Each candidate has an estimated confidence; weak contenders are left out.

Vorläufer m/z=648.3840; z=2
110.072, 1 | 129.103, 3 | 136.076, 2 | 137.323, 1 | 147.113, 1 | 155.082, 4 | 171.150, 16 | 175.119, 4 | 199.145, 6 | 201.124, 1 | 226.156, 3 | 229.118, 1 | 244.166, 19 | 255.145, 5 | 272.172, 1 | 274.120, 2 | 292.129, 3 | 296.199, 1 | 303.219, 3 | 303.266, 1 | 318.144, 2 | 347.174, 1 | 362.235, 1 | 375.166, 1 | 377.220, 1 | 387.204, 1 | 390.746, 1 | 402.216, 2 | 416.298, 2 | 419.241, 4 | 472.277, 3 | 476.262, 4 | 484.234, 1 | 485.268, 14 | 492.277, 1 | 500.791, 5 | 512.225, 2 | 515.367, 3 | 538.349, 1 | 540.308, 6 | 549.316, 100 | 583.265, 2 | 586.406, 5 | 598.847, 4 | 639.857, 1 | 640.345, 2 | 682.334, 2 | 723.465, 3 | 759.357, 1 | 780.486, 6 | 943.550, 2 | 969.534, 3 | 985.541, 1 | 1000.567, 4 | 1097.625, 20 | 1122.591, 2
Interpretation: VVPGYGHAVLRK [0.99]
Formula: C60H98N18O14
Calculated monoisotopic mass: 1294.7510 Da
Mass error: +1.9 ppm
Matched intensity: 70%
Bond coverage: 11 of 11
Source protein: Citrate synthase, mitochondrial (CS, O75390)
Position in protein: 341-352
Protein's organism: Homo sapiens
Residues whose order the peaks leave open: none
Assignments: 110.072: H immonium, 129.103: y(1)-H2O, 136.076: Y immonium, 147.113: y(1), 155.082: int. PG, 171.150: a(2), 199.145: b(2), 296.199: b(3), 303.219: y(2), 318.144: int. PGY, 362.235: y(6)^2, 375.166: int. PGYG, 390.746: y(7)^2, 416.298: y(3), 472.277: y(8)^2, 492.277: y(9)-NH3^2, 500.791: y(9)^2, 512.225: int. PGYGH, 515.367: y(4), 549.316: y(10)^2, 583.265: int. PGYGHA, 586.406: y(5), 598.847: y(11)^2, 723.465: y(6), 780.486: y(7), 943.550: y(8), 1000.567: y(9), 1097.625: y(10)

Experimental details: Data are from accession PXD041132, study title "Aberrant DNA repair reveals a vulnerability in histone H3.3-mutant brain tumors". This one is from Homo sapiens. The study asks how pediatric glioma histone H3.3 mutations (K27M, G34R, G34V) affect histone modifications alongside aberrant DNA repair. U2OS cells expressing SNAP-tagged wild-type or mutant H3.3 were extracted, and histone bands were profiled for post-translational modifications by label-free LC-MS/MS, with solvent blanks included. Proteins were subjected to digestion with trypsin. Instrument: Q Exactive HF (fragmentation by HCD).